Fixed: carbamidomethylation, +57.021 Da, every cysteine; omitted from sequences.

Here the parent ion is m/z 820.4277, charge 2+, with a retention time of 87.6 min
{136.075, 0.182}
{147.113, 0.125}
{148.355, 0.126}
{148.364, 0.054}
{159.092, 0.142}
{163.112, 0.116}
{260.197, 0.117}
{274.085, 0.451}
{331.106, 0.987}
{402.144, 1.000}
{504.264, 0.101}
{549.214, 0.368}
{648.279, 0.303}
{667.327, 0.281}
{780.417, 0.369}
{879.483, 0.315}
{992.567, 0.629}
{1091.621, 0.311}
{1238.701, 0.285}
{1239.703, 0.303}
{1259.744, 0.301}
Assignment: (fo)-GMGGAFVLVLYDEIK
How sure: strong, 90%
Lower-ranked matches: -
Elemental formula: C76H118N16O22S
Calculated monoisotopic mass: 1638.8327 Da
Mass error: +4.9 ppm
Intensity explained: 89%
Backbone bonds with an ion: 11 of 14
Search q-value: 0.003
Precursor neutral mass: 1638.841 Da
Stretches of unproven order: G1-G3, D12-E13
Fragment annotation:
* 402.144 = b5
* 331.106 = b4
* 992.567 = y8
* 274.085 = b3
* 780.417 = y6
* 549.214 = b6
* 879.483 = y7
* 1091.621 = y9
* 1239.703 = y10 iso1
* 648.279 = b7
* 1238.701 = y10
* 667.327 = y5
* 136.075 = imm Y
* 147.113 = y1
* 260.197 = y2
* 504.264 = y4

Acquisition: The sample is from Mus musculus. The sample: material: tibialis anterior muscle (pooled); extract: diGly (K-ε-GG) ubiquitin remnant peptide enrichment. Protease: trypsin. MS/MS on Orbitrap Fusion Lumos, fragmentation by HCD.